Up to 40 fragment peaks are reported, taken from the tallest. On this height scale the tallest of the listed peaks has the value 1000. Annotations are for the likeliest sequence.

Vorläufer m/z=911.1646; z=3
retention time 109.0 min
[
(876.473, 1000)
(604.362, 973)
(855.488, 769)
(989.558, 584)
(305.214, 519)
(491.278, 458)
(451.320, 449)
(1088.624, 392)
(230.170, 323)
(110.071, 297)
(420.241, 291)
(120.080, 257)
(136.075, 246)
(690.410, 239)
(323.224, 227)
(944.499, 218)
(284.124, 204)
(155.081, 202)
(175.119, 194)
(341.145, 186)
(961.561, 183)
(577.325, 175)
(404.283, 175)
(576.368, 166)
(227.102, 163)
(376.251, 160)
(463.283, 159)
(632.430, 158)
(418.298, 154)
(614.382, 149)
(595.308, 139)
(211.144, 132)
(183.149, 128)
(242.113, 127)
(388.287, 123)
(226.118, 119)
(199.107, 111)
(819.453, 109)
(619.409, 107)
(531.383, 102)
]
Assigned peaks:
- 451.32: y1 +K(tmtpro)
- 614.38: y2 +Y
- 855.49: y5 +PGS
- 376.25: b1 +(tmtpro)-A
- 463.28: b2 +S
- 577.33: b3 +N
- 690.41: b4 +L
- 819.45: b5 +E
- 876.47: b6 +G
- 989.56: b7 +L
- 1088.62: b8 +V
- 961.56: a7
- 155.08: PG internal
- 226.12: APG internal
- 242.11: PGS internal
- 284.12: PGE internal
- 120.08: imm. F
- 136.08: imm. Y
- 305.21: intact tag
Best hit: (tmtpro)-ASNLEGLVFPGESSLAPGSYK(tmtpro) (99%)
Modified residues: a TMTpro tag on the N-terminus and a TMTpro tag on K21; Elemental formula: C111[13C]14H197N25[15N]4O38; Precursor mass error: -0.2 ppm; Bonds covered: 11 of 20; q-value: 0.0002; Source protein: RING finger protein unkempt homolog (Unk, Q8BL48); Neutral mass: 2730.472 Da; Residues the ladder does not order: F9-A16, P17-S19

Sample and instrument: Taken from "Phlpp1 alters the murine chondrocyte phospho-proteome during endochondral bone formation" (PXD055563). Sample species: Mus musculus. Sample conditions: material: chondrocytes; extract: total protein (unenriched); fraction: 08. The proteins had been digested by trypsin. Instrument for these spectra: Orbitrap Fusion Lumos.